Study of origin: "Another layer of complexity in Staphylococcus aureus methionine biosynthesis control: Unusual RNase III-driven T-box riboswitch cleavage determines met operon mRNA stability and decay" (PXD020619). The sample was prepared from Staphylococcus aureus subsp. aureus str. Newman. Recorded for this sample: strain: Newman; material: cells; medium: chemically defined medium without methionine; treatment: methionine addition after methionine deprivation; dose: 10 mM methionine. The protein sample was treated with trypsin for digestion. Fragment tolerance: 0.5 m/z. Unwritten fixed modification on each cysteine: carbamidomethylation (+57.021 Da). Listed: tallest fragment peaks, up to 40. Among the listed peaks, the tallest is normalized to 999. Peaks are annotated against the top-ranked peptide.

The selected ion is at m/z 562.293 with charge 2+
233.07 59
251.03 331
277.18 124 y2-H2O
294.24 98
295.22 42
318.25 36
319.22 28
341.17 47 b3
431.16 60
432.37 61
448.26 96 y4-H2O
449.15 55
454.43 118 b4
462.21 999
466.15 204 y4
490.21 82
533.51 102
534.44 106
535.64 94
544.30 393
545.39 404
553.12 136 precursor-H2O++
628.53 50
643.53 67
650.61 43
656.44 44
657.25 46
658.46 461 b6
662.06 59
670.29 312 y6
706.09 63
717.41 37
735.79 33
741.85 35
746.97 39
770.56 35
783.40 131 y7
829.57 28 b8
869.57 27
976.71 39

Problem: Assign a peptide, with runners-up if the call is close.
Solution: VQLIGFGNFE [99%]

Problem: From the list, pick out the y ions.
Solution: y4, y6 and y7.

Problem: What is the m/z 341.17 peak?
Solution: The peak at m/z 341.17 belongs to b3, i.e. the first 3 residues (VQL), charge 1+.

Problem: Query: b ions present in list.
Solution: b3, b4, b6 and b8.

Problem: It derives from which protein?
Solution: DNA-binding protein HU (hup, Q99U17), residues 42 to 51.